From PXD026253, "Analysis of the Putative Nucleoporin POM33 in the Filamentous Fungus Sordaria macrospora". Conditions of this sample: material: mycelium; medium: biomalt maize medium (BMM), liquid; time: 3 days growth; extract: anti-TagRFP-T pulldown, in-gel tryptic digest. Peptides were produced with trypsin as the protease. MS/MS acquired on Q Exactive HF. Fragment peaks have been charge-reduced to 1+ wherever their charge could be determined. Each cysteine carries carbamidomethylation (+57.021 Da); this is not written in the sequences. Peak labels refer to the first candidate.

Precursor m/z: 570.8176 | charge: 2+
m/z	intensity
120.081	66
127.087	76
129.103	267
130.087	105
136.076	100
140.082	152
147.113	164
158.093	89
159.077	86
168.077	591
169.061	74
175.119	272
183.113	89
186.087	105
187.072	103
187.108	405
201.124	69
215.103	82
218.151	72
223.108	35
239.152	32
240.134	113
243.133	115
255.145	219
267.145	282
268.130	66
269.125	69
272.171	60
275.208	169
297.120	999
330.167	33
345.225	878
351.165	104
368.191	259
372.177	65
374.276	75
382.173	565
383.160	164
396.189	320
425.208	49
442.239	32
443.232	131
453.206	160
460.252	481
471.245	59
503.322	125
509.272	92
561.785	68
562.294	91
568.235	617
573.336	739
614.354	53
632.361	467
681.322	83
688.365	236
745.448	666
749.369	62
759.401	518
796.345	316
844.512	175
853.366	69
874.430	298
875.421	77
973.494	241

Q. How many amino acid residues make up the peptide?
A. 10 residues in total.

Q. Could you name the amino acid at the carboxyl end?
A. Lysine, K.

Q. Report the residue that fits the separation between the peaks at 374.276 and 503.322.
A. Delta = 129.046; match: glutamate (E) (residue mass 129.043).

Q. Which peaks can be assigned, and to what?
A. y1 147.113 | y2 275.208 | y3 374.276 | y4 503.322 | y5 632.361 | y6 745.448 | y7 844.512 | b2 169.061 | b3 297.120 | b4 396.189 | b5 509.272 | y1-H2O 129.103 | y1-NH3 130.087 | y5-H2O 614.354 | a3 269.125 | a4 368.191 | internal LEE 372.177 | internal VLEE 471.245

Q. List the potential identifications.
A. [-17.0265]-QGQVLEEVKK, probability 99%

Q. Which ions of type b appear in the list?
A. b2, b3, b4 and b5.

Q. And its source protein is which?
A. 40S ribosomal protein S8 (SMACR_06264, A0A8S8ZEW7), residues 129 to 138.

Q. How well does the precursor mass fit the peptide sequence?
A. theoretical_mz=570.8166; error=+1.8 ppm.